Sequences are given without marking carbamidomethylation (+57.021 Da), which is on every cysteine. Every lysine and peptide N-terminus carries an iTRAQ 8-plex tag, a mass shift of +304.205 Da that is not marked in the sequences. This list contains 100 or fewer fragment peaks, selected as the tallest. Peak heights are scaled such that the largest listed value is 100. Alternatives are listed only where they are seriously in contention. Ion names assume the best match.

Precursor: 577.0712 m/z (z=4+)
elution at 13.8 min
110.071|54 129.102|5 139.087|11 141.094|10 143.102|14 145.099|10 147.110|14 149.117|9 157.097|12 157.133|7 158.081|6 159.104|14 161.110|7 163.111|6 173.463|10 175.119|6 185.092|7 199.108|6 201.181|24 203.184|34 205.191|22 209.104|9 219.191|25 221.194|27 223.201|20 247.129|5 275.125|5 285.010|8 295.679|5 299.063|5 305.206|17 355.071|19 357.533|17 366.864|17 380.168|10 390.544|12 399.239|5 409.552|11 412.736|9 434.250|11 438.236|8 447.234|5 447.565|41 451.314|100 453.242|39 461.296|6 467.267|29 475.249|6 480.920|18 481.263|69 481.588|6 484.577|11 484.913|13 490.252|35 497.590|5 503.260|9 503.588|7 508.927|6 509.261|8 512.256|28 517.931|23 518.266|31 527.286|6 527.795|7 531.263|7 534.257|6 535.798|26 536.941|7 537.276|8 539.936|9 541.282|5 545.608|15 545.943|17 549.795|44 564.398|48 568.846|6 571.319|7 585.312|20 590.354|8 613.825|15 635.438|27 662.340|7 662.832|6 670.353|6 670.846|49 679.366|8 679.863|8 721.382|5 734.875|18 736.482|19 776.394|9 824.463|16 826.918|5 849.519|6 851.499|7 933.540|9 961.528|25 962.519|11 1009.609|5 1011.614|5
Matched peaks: imm H at 110.071 | int. HA at 209.104 | int. HH-CO at 247.129 | int. HH at 275.125 | b2++ at 295.679 | b6+++ at 366.864 | int. HAGN at 380.168 | b7+++ at 390.544 | b8+++ at 409.552 | b4++ at 412.736 | b1 at 434.250 | b9+++ at 447.565 | y1 at 451.314 | b5++ at 481.263 | b10+++ at 490.252 | b6-NH3++ at 541.282 | b6++ at 549.795 | y2 at 564.398 | b7++ at 585.312 | b2 at 590.354 | b8++ at 613.825 | y3 at 635.438 | b9-NH3++ at 662.340 | b9++ at 670.846 | b10++ at 734.875 | y4 at 736.482 | b11-H2O++ at 776.394 | b4 at 824.463 | b12-H2O++ at 826.918 | b5 at 961.528
Peptide: ERPHHHAGNQTTALK [secure]
Molecular formula: C85[13C]14H161N33[15N]2O28 | Error: -4.5 ppm | Share of listed intensity explained: 46% | Bond coverage: 13 of 14 | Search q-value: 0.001 | Residues the ladder does not order: P3-H4

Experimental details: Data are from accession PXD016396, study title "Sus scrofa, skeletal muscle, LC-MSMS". The sample derives from Sus scrofa domesticus. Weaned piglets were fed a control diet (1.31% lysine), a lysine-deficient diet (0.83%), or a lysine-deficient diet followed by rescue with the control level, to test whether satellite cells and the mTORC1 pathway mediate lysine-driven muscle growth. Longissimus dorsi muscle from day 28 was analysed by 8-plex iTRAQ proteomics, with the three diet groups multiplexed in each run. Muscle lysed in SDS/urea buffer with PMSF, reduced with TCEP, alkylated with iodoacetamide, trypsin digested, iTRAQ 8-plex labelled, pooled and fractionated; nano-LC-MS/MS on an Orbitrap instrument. Recorded for this sample: run type: fraction series; strain: Duroc x Landrace x Large White crossbred; material: longissimus dorsi skeletal muscle; multiplexed diets: control (1.31% lysine), lysine deficiency (0.83% lysine), lysine rescue, pooled reference; fraction: 12. Proteins were cut into peptides with trypsin. Data were collected with HCD fragmentation on Orbitrap Fusion.